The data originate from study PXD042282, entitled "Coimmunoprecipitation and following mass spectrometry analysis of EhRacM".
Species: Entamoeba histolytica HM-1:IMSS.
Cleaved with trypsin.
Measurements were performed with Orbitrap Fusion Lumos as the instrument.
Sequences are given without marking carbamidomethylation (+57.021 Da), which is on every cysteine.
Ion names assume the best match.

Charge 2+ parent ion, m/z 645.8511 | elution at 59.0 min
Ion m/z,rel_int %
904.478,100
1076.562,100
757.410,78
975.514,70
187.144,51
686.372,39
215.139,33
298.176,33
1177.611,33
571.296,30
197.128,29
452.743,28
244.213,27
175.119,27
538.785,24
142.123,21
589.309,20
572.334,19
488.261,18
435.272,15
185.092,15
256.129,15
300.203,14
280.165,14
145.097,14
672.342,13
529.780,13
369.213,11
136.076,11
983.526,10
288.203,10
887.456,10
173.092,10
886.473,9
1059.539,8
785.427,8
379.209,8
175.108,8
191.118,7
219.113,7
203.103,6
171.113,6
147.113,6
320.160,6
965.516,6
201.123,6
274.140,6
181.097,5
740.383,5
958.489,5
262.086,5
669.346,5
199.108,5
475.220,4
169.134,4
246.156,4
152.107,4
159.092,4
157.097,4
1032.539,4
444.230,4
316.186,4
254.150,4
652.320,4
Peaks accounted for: 904.478 (y7), 1076.562 (y9), 757.410 (y6), 975.514 (y8), 187.144 (a2), 686.372 (y5), 215.139 (b2), 298.176 (b3-H2O), 1177.611 (y10), 197.128 (b2-H2O), 452.743 (y7^2+), 175.119 (y1), 538.785 (y9^2+), 589.309 (y10^2+), 572.334 (y4), 488.261 (y8^2+), 435.272 (y3), 185.092 (int TT-H2O), 256.129 (int TTA-H2O), 145.097 (int TA-CO), 529.780 (y9-H2O^2+), 369.213 (b4-H2O), 288.203 (y2), 887.456 (y7-NH3), 173.092 (int TA), 1059.539 (y9-NH3), 379.209 (y6^2+), 175.108 (int TT-CO), 191.118 (int AF-CO), 219.113 (int AF), 203.103 (int TT), 320.160 (int TAF), 274.140 (int TTA), 740.383 (y6-NH3), 958.489 (y8-NH3), 669.346 (y5-NH3), 444.230 (y7-NH3^2+), 316.186 (b3)
Rank 1: ITTAFANHFLR 99%
Elemental formula: C60H91N17O15; Theoretical neutral mass: 1289.6881 Da; Mass error: -0.3 ppm; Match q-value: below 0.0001; Residues the ladder does not order: none